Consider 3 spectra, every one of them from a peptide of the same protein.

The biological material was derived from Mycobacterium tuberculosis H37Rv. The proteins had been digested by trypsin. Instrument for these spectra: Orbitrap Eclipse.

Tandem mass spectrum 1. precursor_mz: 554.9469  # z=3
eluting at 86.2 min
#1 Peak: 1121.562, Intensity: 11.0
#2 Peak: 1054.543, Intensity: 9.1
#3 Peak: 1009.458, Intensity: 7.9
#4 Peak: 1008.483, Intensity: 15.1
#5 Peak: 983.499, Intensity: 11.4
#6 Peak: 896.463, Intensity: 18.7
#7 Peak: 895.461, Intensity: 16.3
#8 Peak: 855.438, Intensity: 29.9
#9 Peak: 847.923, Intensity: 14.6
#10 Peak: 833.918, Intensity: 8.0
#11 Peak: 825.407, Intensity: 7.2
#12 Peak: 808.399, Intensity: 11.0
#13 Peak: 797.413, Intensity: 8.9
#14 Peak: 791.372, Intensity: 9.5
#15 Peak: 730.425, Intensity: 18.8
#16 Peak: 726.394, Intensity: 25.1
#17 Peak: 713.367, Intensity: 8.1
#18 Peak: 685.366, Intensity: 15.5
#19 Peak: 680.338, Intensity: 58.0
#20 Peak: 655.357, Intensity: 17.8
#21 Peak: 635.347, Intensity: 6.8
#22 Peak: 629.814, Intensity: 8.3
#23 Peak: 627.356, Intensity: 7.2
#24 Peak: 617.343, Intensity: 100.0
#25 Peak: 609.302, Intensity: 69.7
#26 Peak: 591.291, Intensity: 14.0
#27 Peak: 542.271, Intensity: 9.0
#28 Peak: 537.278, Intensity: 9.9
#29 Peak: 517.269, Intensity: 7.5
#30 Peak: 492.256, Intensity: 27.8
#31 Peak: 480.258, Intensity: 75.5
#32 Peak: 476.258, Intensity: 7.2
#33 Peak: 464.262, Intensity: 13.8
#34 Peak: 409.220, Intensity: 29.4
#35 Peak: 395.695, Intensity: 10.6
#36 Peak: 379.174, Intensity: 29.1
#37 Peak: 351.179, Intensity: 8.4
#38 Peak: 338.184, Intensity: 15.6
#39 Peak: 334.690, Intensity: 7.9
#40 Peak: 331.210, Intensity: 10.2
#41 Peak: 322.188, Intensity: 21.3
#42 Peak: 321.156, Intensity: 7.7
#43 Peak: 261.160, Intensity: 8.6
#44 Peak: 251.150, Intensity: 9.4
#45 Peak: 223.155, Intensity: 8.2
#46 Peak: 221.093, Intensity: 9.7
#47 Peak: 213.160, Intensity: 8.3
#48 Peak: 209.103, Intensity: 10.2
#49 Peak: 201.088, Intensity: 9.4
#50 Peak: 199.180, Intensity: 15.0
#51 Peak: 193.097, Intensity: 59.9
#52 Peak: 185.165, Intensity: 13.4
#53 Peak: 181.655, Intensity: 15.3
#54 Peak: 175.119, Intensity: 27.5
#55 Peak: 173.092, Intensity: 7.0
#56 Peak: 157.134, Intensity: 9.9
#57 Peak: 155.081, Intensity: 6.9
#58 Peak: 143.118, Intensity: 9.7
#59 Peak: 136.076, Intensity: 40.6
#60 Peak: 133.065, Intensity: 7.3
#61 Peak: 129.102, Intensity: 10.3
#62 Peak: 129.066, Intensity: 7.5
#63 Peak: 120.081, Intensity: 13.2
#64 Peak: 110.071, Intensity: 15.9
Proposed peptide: GYLAHIAEQAEAAYR [0.99]
Fragment matches:
  110.071 immonium H
  136.076 immonium Y
  173.092 internal-AE-CO
  175.119 y1+
  193.097 a2+
  201.088 internal-AE
  209.103 internal-AH
  221.093 b2+
  223.155 internal-HI-CO
  251.150 internal-HI
  321.156 y2-NH3+
  322.188 internal-LAH
  338.184 y2+
  395.695 y7-H2O++
  409.220 y3+
  480.258 y4+
  492.256 b9++
  542.271 b5+
  591.291 y5-H2O+
  609.302 y5+
  629.814 y11++
  655.357 b6+
  680.338 y6+
  713.367 y13-NH3++
  726.394 b7+
  791.372 y7-NH3+
  808.399 y7+
  855.438 b8+
  983.499 b9+
  1008.483 y9+
  1054.543 b10+
  1121.562 y10+

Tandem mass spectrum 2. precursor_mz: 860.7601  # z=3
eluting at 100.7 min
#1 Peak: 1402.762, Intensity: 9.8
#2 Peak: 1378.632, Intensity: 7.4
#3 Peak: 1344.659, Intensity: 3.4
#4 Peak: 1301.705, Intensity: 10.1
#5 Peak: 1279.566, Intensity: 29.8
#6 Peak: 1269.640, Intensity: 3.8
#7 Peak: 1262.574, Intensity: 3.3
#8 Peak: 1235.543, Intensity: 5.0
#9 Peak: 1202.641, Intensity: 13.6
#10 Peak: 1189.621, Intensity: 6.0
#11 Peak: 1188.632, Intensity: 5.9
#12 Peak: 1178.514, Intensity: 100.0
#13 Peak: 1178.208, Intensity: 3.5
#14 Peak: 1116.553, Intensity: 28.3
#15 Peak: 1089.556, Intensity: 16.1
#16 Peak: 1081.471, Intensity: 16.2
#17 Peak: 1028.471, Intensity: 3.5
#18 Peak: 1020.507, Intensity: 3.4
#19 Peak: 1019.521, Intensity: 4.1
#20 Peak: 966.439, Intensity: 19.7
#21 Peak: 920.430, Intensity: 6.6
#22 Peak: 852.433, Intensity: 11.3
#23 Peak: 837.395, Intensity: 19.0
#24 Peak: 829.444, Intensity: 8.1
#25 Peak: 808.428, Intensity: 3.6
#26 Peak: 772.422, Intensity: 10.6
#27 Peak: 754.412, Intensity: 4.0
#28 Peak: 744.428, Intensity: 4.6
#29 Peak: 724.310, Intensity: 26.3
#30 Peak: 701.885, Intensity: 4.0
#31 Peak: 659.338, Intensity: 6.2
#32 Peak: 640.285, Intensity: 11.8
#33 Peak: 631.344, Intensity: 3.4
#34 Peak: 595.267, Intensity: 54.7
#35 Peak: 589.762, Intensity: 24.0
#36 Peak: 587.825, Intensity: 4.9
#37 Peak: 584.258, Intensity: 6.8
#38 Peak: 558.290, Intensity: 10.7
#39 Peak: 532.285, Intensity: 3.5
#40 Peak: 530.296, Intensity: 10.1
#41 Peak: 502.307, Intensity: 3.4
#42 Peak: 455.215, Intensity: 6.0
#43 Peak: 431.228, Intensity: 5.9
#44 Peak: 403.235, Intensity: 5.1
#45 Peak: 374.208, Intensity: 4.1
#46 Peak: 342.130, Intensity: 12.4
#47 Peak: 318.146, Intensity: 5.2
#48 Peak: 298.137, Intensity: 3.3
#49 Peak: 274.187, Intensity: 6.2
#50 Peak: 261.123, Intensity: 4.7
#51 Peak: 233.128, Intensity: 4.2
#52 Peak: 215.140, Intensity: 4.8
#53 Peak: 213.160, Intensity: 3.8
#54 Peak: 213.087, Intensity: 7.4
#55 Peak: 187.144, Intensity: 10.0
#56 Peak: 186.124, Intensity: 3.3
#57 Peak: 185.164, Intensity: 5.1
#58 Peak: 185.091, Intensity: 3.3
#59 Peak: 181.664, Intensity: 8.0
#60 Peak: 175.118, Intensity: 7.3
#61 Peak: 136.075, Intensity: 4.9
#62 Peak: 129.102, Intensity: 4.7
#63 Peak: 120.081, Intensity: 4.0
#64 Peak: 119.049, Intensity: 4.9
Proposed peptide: GKDSGITLGPYLVTPDELEPYC[Carbamidomethyl]R [0.99]
Fragment matches:
  136.075 immonium Y
  175.118 y1+
  185.091 internal-PD-CO
  185.164 internal-LV-CO
  186.124 b2+
  187.144 internal-IT-CO
  213.087 internal-PD
  213.160 internal-LV
  215.140 internal-IT
  233.128 internal-PY-CO
  261.123 internal-PY
  298.137 y4++
  318.146 internal-GPY
  342.130 internal-PDE
  374.208 internal-PYL
  431.228 internal-LGPY
  455.215 internal-PDEL
  530.296 a6+
  558.290 b6+
  584.258 internal-PDELE
  589.762 y9++
  595.267 y4+
  631.344 a7+
  640.285 y10++
  659.338 b7+
  701.885 b14++
  724.310 y5+
  744.428 a8+
  754.412 b8-H2O+
  772.422 b8+
  829.444 b9+
  837.395 y6+
  966.439 y7+
  1081.471 y8+
  1089.556 b11+
  1178.514 y9+
  1202.641 b12+
  1279.566 y10+
  1301.705 b13+
  1378.632 y11+
  1402.762 b14+

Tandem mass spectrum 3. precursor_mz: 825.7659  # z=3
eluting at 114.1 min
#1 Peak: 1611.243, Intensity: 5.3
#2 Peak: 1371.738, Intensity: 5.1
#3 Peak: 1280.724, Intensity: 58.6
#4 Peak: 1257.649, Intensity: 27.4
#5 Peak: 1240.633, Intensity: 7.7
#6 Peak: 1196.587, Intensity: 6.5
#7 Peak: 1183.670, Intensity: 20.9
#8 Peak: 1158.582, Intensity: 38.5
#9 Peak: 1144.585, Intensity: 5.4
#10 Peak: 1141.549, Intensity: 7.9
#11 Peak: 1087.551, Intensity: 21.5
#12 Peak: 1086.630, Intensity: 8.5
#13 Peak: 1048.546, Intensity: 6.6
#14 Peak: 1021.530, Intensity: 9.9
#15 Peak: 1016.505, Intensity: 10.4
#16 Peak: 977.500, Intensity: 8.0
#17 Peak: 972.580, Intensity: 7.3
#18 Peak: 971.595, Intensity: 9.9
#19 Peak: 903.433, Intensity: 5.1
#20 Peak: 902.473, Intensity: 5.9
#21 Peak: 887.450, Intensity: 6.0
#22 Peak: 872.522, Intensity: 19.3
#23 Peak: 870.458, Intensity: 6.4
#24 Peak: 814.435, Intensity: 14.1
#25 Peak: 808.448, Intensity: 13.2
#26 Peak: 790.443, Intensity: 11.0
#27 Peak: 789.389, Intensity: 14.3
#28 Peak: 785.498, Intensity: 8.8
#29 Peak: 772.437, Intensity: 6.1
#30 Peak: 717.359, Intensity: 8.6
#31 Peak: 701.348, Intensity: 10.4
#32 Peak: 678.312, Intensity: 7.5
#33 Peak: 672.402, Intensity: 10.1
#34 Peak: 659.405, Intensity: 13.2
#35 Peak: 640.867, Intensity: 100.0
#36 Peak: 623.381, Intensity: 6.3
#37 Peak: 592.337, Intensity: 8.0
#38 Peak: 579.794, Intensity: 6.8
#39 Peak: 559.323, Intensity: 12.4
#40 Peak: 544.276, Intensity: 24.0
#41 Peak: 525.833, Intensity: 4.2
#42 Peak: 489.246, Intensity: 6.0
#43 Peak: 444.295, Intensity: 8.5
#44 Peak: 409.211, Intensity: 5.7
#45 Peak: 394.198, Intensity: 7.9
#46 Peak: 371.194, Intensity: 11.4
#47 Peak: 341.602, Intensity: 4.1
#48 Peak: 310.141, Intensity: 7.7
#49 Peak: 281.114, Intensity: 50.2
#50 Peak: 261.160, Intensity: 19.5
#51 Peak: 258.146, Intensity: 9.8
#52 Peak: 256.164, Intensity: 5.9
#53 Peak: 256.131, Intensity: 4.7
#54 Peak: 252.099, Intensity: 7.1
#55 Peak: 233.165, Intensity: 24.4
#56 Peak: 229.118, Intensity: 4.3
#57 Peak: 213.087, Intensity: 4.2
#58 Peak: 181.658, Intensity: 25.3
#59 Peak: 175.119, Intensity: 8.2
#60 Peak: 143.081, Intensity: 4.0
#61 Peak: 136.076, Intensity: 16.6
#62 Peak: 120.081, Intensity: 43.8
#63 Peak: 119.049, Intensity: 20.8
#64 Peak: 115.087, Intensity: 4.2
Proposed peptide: TGVLSGDAIYAM[Oxidation]PPDVSLLDLVGR [0.99]
Fragment matches:
  136.076 immonium Y
  175.119 y1+
  258.146 b3+
  310.141 internal-PPD
  409.211 internal-PPDV
  444.295 y4+
  559.323 y5+
  592.337 y11++
  640.867 y12++
  672.402 y6+
  701.348 b8+
  785.498 y7+
  814.435 b9+
  872.522 y8+
  971.595 y9+
  977.500 b10+
  1048.546 b11+
  1086.630 y10+
  1183.670 y11+
  1280.724 y12+
Probably mixed in: AALDPTGYLNAAVLFD, 2+, precursor 825.92. Ions: b2+ 143.081, y2+ 281.114, b4+ 371.194, y3+ 394.198, b10+ 1016.505, b11+ 1087.551, b12+ 1158.582, b13+ 1257.649

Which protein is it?
Possible bifunctional enzyme: 2-hydroxyhepta-2,4-diene-1,7-dioate isomerase (HHDD isomerase) + cyclase/dehydrase (Rv0939, O86346).

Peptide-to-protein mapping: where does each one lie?
TGVLSGDAIYAMPPDVSLLDLVGR (14-37), GKDSGITLGPYLVTPDELEPYCR (185-207), GYLAHIAEQAEAAYR (568-582).

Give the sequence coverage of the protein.
Coverage = 62/644 residues = 10%.